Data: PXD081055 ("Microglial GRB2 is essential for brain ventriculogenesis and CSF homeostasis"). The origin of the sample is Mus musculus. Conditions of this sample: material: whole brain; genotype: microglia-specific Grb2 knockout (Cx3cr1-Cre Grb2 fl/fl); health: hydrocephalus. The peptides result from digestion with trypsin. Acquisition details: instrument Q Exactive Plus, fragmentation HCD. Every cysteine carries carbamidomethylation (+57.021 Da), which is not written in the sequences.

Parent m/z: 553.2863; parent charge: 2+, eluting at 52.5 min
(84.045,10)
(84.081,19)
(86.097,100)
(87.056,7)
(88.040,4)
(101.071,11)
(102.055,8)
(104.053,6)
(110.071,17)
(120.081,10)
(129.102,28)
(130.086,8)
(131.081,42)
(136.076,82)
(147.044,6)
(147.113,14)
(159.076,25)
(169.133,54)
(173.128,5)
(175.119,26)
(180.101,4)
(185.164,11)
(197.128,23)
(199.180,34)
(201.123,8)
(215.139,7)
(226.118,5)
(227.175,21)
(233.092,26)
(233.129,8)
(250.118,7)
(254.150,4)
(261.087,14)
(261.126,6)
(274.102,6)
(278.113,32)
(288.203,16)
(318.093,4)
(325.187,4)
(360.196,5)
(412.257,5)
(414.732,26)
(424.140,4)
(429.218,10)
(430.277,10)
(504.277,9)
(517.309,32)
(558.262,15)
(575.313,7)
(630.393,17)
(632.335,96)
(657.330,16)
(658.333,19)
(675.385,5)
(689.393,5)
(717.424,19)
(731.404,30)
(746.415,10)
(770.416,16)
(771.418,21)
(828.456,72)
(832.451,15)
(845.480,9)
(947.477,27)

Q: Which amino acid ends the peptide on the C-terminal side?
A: Arginine, symbol R.

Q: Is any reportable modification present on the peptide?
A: No modifications to list.

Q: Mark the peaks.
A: 175.119 is y1; 288.203 is y2; 504.277 is y4; 575.313 is y5; 632.335 is y6; 731.404 is y7; 828.456 is y8; 414.732 is y8++; 278.113 is b2; 261.087 is b2-NH3; 250.118 is a2; 131.081 is internal-AS-CO; 159.076 is internal-AS; 169.133 is internal-PV-CO; 197.128 is internal-PV; 254.150 is internal-PVG; 325.187 is internal-PVGA; 84.045 is imm(E-H2O); 86.097 is imm(L/I); 87.056 is imm(N); 102.055 is imm(E); 136.076 is imm(Y)

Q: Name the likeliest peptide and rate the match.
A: {"YNPVGASELR": "almost certain, 99%"}

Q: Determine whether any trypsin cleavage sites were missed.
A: None.

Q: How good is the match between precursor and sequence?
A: The expected m/z is 553.2855, making the error +1.5 ppm.